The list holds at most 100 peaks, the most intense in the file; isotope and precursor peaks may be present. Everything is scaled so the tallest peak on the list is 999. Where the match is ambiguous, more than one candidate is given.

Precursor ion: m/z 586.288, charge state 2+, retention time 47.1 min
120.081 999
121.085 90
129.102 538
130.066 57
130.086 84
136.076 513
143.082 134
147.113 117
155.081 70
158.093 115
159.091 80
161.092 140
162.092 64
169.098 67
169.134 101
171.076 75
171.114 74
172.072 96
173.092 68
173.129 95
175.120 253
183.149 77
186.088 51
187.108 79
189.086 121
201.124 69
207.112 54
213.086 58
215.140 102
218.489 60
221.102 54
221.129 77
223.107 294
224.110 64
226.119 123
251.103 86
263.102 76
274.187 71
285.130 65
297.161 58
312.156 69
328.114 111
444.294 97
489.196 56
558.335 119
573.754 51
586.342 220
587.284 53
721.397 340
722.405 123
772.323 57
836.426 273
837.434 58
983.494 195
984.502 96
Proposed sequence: STFDYNGIVR
How sure: very high
Modified residues: none; Calculated mass: 1170.5669 Da; Matched intensity: 53%; Bond coverage: 7 of 9; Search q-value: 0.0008; Neutral mass: 1170.561 Da; Specificity: one end was not made by the enzyme; Residues whose order the peaks leave open: S1-T2, G7-I8
Identified fragments: 120.081 is immonium F | 136.076 is immonium Y | 721.397 is y6 | 836.426 is y7 | 175.120 is y1 | 983.494 is y8 | 161.092 is a2 | 722.405 is y6 13C | 189.086 is b2 | 558.335 is y5 | 158.093 is y1-NH3 | 444.294 is y4 | 172.072 is int(NG) | 984.502 is y8 13C | 121.085 is immonium F 13C | 263.102 is int(FD) | 171.076 is b2-H2O | 171.114 is int(GI) | 274.187 is y2 | 837.434 is y7 13C

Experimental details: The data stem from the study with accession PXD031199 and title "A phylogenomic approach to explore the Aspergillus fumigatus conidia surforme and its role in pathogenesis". The sample: material: conidial surface peptides (trypsin shaving); medium: potato dextrose agar. Digest: trypsin. These spectra were measured on Q Exactive HF.